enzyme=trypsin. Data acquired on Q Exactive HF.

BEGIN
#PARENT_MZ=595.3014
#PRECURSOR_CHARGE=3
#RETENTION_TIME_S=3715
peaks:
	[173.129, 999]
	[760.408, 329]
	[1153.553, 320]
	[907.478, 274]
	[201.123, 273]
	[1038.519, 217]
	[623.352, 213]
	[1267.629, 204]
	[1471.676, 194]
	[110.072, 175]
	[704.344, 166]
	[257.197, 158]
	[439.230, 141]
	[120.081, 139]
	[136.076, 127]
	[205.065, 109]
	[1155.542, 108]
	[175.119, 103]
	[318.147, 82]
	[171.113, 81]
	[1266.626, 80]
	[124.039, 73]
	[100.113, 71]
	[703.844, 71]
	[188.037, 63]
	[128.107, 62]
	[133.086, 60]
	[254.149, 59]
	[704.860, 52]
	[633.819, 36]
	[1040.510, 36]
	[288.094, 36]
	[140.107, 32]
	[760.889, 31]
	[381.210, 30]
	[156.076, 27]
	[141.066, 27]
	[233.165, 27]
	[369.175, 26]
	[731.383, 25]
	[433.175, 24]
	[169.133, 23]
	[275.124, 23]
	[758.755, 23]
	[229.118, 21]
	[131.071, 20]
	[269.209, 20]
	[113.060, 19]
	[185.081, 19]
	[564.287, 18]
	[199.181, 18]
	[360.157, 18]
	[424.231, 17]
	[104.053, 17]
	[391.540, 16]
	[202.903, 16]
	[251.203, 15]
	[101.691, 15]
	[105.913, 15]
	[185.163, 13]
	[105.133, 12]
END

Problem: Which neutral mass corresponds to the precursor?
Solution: 1782.882 Da, the result of (m/z minus 1.00728) times 3.

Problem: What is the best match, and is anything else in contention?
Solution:
1) SIIGM(ox)IDMFHK(prop)YTR [90%]

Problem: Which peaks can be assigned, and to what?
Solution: 104.053: imm. M | 110.072: imm. H | 120.081: imm. F | 136.076: imm. Y | 171.113: internal-IG | 173.129: a2 | 175.119: y1 | 201.123: b2 | 205.065: internal-GM(ox) | 229.118: internal-ID | 318.147: internal-IGM(ox) | 360.157: internal-IDM | 433.175: internal-GM(ox)ID | 439.230: y3 | 623.352: y4 | 633.819: y9^2+ | 760.408: y5 | 907.478: y6 | 1038.519: y7 | 1153.553: y8 | 1266.626: y9

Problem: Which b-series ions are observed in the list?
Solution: b2.

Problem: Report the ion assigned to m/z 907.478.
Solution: m/z 907.478 corresponds to y6, i.e. the last 6 residues (FHKYTR), charge 1+.